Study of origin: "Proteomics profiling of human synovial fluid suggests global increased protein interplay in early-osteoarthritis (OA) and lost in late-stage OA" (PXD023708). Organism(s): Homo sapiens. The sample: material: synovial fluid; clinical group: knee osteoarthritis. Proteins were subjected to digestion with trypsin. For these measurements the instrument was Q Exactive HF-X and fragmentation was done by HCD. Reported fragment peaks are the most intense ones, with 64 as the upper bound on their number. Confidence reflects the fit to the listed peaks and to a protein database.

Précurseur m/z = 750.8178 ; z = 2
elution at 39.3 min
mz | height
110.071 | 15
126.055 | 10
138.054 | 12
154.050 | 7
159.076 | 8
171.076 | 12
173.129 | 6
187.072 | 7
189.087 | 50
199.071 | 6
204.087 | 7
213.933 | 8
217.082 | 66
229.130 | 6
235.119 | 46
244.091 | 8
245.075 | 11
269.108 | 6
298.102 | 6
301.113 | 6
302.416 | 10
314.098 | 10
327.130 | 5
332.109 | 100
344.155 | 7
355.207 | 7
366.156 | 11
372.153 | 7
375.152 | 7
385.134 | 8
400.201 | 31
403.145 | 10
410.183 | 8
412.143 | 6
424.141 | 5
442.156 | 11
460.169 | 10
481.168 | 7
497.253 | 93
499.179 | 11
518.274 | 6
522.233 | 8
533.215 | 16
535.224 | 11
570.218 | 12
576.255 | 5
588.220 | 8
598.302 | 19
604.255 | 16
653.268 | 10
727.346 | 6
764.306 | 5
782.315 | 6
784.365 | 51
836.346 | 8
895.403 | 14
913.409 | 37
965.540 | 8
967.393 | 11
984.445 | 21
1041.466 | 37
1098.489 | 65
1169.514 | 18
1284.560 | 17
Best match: SEDAGGAEGETPHML
Confidence: near certain
PTMs: none | Bond coverage: 11 of 14 | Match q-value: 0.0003 | Protein: Proteoglycan 4 (PRG4, Q92954) | Residues: 1094-1108 | Observed mass: 1499.621 Da | Specificity: one end was not made by the enzyme | Residues whose order the peaks leave open: S1-E2, H13-L15
Fragment ions:
ion	m/z
b(3)	332.109
y(4)	497.253
b(2)	217.082
y(11)	1098.489
y(7)	784.365
a(2)	189.087
int PH	235.119
y(8)	913.409
y(10)	1041.466
y(3)	400.201
y(9)	984.445
y(5)	598.302
y(12)	1169.514
y(13)	1284.560
imm. H	110.071
y(8)-H2O	895.403
b(7)-H2O	570.218
int ED	245.075
b(5)-H2O	442.156
b(6)-H2O	499.179
b(4)	403.145
b(5)	460.169
b(3)-H2O	314.098
b(4)-H2O	385.134
b(7)	588.220
int DAG	244.091
int DA-CO	159.076
a(4)	375.152
int DA	187.072
b(2)-H2O	199.071
int DAGG	301.113
y(6)	727.346
int HM	269.108
y(12)-H2O++	576.255